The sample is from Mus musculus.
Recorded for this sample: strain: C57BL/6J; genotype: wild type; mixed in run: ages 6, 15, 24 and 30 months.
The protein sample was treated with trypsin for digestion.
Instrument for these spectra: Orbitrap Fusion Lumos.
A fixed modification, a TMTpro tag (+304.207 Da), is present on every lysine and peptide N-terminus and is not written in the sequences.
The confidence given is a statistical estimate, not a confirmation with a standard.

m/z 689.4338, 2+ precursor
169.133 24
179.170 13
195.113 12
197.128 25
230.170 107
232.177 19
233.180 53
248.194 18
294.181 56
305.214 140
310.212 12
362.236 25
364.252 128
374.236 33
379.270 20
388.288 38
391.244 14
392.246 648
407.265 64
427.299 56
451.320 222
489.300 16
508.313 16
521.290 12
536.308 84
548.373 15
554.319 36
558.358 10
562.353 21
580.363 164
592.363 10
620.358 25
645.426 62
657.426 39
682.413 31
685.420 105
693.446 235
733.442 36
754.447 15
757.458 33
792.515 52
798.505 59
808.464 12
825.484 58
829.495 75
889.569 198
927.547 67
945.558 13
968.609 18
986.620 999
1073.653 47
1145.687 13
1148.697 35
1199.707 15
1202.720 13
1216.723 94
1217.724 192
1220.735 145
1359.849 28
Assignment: SPPVLEK
Estimated confidence: 99%
Close rivals: none
Mods: only the fixed ones
Theoretical neutral mass: 1376.8524 Da
Error: +0.4 ppm
Intensity explained: 70%
Cleavages seen: 6 of 6
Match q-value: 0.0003
Order taken from the database: none
Marked peaks: 451.320 [y1] | 580.363 [y2] | 693.446 [y3] | 792.515 [y4] | 889.569 [y5] | 986.620 [y6] | 392.246 [b1] | 489.300 [b2] | 685.420 [b4] | 798.505 [b5] | 927.547 [b6] | 562.353 [y2-H2O] | 968.609 [y6-H2O] | 364.252 [a1] | 558.358 [a3] | 657.426 [a4] | 169.133 [PV-CO internal] | 195.113 [PP internal] | 197.128 [PV internal] | 294.181 [PPV internal] | 310.212 [PVL internal] | 407.265 [PPVL internal] | 536.308 [PPVLE internal] | 305.214 [intact tag]